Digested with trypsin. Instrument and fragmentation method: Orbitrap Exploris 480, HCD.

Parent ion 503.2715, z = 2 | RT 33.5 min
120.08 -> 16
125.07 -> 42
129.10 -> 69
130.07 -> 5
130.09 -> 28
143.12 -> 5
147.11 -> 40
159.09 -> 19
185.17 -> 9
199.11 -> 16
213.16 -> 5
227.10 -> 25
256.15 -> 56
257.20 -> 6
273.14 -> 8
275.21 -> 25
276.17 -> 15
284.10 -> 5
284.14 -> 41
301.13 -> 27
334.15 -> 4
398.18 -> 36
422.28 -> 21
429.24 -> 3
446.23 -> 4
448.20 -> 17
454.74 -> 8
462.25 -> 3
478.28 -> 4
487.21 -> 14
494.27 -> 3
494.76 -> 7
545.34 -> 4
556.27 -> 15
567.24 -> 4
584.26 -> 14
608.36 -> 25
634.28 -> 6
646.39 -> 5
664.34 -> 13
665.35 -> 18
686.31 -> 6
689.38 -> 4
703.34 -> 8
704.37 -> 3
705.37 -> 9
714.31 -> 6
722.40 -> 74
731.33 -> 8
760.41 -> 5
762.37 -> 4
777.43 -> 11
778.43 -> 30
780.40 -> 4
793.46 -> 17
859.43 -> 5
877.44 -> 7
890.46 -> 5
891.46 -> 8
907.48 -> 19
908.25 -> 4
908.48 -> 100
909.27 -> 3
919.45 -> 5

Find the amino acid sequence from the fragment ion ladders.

Precursor m/z 503.2715, charge 2+, neutral mass 1004.528 Da.

Start at 19.018 (water plus a proton) and follow the y series from the C-terminus:
y1 147.11: +128.09 = K
y2 275.21: +128.10 = K
y3 422.28: +147.07 = F
y4 608.36: +186.08 = W
y5 722.40: +114.04 = N
y6 908.48: +186.08 = W
From the final y ion to the whole peptide (MH+): 97.06 = P

b fragments, read from the N-terminus, starting with one proton (1.007):
b2 284.14: +283.13 = a gap that fits P + W (order open)
b3 398.18: +114.04 = N
b4 584.26: +186.08 = W
b5 731.33: +147.07 = F
b6 859.43: +128.10 = K
What remains between the final b ion and the whole peptide (MH+, less water)? 128.10 = K

The matched sequence, PWNWFKK, has a theoretical mass of 1004.523 Da.

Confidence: 0.99
Marked peaks: 120.08 is imm. F, 129.10 is y1-H2O, 130.09 is y1-NH3, 147.11 is y1, 159.09 is imm. W, 256.15 is a2, 257.20 is y2-H2O, 273.14 is WN-CO internal, 275.21 is y2, 276.17 is FK internal, 284.14 is b2, 301.13 is WN internal, 398.18 is b3, 422.28 is y3, 446.23 is y6-NH3++, 448.20 is NWF internal, 454.74 is y6++, 462.25 is WFK internal, 487.21 is WNW internal, 494.27 is precursor-H2O++, 494.76 is precursor-NH3++, 556.27 is a4, 567.24 is b4-NH3, 584.26 is b4, 608.36 is y4, 634.28 is WNWF internal, 703.34 is a5, 705.37 is y5-NH3, 714.31 is b5-NH3, 722.40 is y5, 731.33 is b5, 859.43 is b6, 891.46 is y6-NH3, 908.48 is y6